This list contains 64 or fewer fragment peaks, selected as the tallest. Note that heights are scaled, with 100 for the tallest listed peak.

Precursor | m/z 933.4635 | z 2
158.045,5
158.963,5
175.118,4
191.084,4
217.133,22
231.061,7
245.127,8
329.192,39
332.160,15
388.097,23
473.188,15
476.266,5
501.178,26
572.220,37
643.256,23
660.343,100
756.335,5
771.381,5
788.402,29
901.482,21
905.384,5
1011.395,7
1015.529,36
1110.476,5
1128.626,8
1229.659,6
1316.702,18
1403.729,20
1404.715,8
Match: MSPFSSTLNLQPSFPGR
Conf.: 99%
Alternative assignments: nothing close
Formula: C83H128N22O25S; Precursor mass error: -0.9 ppm; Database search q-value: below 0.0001; Source protein: E3 ubiquitin-protein ligase TRIM9 (Trim9, Q8C7M3); Precursor neutral mass: 1864.912 Da
Fragment annotation: y1 = 175.118, y3 = 329.192, y6 = 660.343, y7 = 788.402, y8 = 901.482, y9 = 1015.529, y11 = 1229.659, y12 = 1316.702, y13 = 1403.729, y7-NH3 = 771.381, a2 = 191.084, PF-CO internal = 217.133, PF internal = 245.127, SPF internal = 332.160

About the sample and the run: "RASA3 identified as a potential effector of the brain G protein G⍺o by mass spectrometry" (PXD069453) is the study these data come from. The sample under study is from Mus musculus. The proteins had been digested by trypsin. Instrument = Q Exactive Plus.